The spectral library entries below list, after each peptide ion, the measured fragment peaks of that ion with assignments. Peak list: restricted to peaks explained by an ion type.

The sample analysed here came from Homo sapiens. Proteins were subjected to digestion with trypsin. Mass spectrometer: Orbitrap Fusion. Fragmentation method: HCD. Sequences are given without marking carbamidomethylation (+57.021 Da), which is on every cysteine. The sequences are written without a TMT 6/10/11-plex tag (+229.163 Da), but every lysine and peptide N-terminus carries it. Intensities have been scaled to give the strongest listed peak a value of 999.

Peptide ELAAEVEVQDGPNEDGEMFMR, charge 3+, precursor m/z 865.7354
120.080 137 imm. F
158.092 62 y1-17
175.119 304 y1
201.123 54 internal EV-28
211.105 50 internal EV-18
212.102 80 internal PN
228.134 58 internal VQ
229.117 84 internal EV
230.170 477 cleaved tag
244.093 85 internal QD
306.159 80 y2
359.213 102 b1
453.228 72 y3
472.296 131 b2
543.333 276 b3
584.267 114 y4
614.369 343 b4
715.416 96 a5
743.412 999 b5
770.332 377 y6
842.481 369 b6
885.357 142 y7
971.523 514 b7
996.386 43 y8-18
1014.395 95 y8
1070.592 77 b8
1128.439 84 y9
1225.494 129 y10
1282.516 280 y11
1397.537 111 y12
1508.575 43 y13-17
1525.594 46 y13
Reliability: 99%

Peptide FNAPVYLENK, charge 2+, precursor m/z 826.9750
120.080 89 imm. F
136.075 127 imm. Y
169.133 50 internal PV-28
197.128 52 internal PV
230.170 999 cleaved tag
349.242 134 a1
360.190 60 internal PVY
376.276 180 y1
377.235 206 b1
463.286 81 a2
473.275 30 b2-18
490.319 204 y2
491.279 405 b2
534.322 221 a3
562.317 319 b3
601.346 26 y3-18
602.318 30 internal PVYLE
619.358 151 y3
659.369 54 b4
730.445 68 a5
732.444 129 y4
758.439 129 b5
818.460 55 prec-17(2+)
893.501 39 a6
895.506 144 y5
921.504 124 b6
994.582 36 y6
1034.585 79 b7
1074.613 24 y7-17
1091.627 269 y7
1162.661 61 y8
1163.636 100 b8
1276.700 59 y9
1277.682 52 b9
Reliability: 99%

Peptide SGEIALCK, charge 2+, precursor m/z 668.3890
230.170 999 cleaved tag
317.202 40 b1
376.275 221 y1
475.271 44 a3
503.265 135 b3
536.302 89 y2
588.352 37 a4
616.351 109 b4
632.364 57 y3-17
649.387 64 y3
659.386 56 prec-18(2+)
659.875 37 prec-17(2+)
687.385 136 b5
720.423 87 y4
800.475 74 b6
833.521 68 y5
Reliability: 99%